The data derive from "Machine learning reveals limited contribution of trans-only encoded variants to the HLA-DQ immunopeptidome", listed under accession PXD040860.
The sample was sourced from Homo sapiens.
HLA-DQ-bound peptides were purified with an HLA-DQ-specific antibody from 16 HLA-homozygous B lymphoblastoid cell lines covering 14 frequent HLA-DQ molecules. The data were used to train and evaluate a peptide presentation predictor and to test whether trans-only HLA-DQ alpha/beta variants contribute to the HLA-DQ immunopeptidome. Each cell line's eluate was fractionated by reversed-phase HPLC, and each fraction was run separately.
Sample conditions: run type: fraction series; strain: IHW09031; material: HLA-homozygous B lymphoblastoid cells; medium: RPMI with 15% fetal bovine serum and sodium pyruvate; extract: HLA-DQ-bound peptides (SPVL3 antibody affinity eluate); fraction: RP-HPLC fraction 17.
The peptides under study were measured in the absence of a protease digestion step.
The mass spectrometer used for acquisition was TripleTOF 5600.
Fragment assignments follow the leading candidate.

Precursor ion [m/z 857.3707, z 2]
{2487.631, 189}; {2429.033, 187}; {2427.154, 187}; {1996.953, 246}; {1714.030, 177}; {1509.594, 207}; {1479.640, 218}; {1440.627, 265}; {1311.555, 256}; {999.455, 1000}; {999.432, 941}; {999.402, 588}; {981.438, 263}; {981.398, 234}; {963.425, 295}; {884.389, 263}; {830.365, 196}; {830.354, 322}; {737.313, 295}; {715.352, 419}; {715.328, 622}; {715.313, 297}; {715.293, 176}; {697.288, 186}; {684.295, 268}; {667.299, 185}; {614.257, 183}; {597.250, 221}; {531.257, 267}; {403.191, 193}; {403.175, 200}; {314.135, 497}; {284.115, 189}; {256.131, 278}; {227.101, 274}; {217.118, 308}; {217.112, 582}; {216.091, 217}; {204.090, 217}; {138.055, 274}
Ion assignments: y2 +PT at 217.12 | y4 +EG at 403.18 | y5 +Q at 531.26 | y7 +PS at 715.33 | y8 +D at 830.35 | b2 +PE at 227.10 | b3 +S at 314.14 | b6 +EGP at 597.25 | b7 +S at 684.30 | b9 +SL at 884.39 | b10 +D at 999.43 | b13 +PSQ at 1311.56 | b14 +E at 1440.63 | y3-H2O at 256.13 | y7-H2O at 697.29 | b10-H2O at 981.40 | b15-H2O at 1479.64
Assignment: PESEGPSSLDPSQEGPT
Chance of being right: 90%
Close rivals: none
PTMs: none | Chemical formula: C70H108N18O32 | Error: -6.3 ppm | Source protein: Sequestosome-1 (SQSTM1, Q13501) | Protein's organism: Homo sapiens | Neutral mass: 1712.727 Da | Order not fixed by the main ion series: P1-E2, E4-P6, S8-L9, P11-S12, P16-T17